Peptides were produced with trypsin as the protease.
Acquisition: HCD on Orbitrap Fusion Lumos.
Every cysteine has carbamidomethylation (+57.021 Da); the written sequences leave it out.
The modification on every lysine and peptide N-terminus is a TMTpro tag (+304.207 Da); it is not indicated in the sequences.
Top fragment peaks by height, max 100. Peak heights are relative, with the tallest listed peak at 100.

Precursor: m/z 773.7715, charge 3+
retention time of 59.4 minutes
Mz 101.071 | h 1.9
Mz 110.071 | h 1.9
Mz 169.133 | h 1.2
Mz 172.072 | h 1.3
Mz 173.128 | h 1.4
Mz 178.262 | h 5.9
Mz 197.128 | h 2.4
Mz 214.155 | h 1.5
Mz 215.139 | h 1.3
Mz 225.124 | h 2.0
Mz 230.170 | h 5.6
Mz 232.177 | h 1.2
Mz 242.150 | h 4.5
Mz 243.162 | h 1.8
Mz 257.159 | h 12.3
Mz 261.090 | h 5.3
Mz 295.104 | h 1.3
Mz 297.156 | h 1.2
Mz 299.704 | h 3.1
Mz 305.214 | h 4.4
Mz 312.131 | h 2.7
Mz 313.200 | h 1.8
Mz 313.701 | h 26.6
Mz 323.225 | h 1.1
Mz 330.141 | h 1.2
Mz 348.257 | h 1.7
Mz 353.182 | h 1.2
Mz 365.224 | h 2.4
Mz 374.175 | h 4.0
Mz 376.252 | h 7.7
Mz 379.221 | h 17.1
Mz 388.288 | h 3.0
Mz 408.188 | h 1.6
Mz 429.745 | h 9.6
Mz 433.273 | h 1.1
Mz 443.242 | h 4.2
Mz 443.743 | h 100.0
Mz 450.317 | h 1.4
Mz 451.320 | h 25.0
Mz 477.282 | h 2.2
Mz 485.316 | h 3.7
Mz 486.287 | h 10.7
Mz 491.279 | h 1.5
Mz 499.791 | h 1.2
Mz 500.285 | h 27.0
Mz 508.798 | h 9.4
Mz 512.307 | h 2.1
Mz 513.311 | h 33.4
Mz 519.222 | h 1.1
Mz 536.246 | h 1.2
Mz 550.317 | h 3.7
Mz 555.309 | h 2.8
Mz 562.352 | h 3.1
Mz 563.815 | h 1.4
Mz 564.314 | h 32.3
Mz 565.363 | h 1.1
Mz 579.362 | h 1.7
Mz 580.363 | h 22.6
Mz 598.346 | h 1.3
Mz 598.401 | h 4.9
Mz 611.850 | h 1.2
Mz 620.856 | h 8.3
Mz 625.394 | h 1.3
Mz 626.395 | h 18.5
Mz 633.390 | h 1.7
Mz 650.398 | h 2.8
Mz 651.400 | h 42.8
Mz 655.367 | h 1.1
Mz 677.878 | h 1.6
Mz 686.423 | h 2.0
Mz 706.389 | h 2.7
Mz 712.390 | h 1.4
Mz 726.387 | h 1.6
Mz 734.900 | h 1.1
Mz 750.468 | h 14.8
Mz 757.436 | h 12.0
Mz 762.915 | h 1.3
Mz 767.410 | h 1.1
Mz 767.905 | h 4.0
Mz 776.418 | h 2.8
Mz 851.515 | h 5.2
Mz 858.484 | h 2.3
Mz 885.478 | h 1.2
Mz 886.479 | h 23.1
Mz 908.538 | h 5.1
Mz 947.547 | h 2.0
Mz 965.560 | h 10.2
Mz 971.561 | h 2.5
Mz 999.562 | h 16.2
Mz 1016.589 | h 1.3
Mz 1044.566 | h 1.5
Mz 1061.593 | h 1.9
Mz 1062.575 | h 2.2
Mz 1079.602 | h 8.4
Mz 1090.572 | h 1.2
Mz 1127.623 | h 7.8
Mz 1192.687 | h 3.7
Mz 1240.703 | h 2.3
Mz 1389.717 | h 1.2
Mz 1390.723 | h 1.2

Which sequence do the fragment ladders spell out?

Converting the precursor at m/z 773.7715 (3+) to neutral mass gives 2318.293 Da.

We read the y series from the C-terminus, starting from water plus a proton (19.018):
y1 451.320: +432.302 = K(+304.21)
y2 580.363: +129.043 = E
y3 651.400: +71.037 = A
y4 750.468: +99.068 = V
y5 851.515: +101.047 = T
y6 908.538: +57.023 = G
y7 965.560: +57.022 = G
y8 1079.602: +114.042 = N
y9 1192.687: +113.085 = L/I
Difference between MH+ and the last y ion: 1126.61 = unidentified residues

b series, N-terminal end first, starting from the mass of a proton (1.007):
b1 376.252: +375.245 = A with the terminal +304.21
b2 513.311: +137.059 = H
b3 626.395: +113.084 = L/I
b4 757.436: +131.041 = M
b5 886.479: +129.043 = E
b6 999.562: +113.083 = L/I
b7 1127.623: +128.061 = Q
b8 1240.703: +113.080 = L/I

Peptide matched to the spectrum: AHIMEIQLNGGTVAEK, computed mass 2318.291 Da. These steps cannot tell L from I.

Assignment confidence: 99%
Peak identities: 101.071 -> imm(Q), 110.071 -> imm(H), 172.072 -> int(NG), 214.155 -> int(IQ-CO), 242.150 -> int(IQ), 257.159 -> b2++, 261.090 -> int(ME), 305.214 -> whole tag, 313.701 -> b3++, 330.141 -> int(NGGT), 348.257 -> a1, 374.175 -> int(IME), 376.252 -> b1, 379.221 -> b4++, 443.743 -> b5++, 451.320 -> y1, 485.316 -> a2, 491.279 -> b6-H2O++, 500.285 -> b6++, 513.311 -> b2, 555.309 -> b7-H2O++, 562.352 -> y2-H2O, 564.314 -> b7++, 580.363 -> y2, 598.401 -> a3, 611.850 -> b8-H2O++, 620.856 -> b8++, 626.395 -> b3, 633.390 -> y3-H2O, 651.400 -> y3, 677.878 -> b9++, 706.389 -> b10++, 726.387 -> b11-NH3++, 734.900 -> b11++, 750.468 -> y4, 757.436 -> b4, 776.418 -> b12-H2O++, 851.515 -> y5, 858.484 -> a5, 886.479 -> b5, 908.538 -> y6, 947.547 -> y7-H2O, 965.560 -> y7, 971.561 -> a6, 999.562 -> b6, 1061.593 -> y8-H2O, 1062.575 -> y8-NH3, 1079.602 -> y8, 1127.623 -> b7, 1192.687 -> y9, 1240.703 -> b8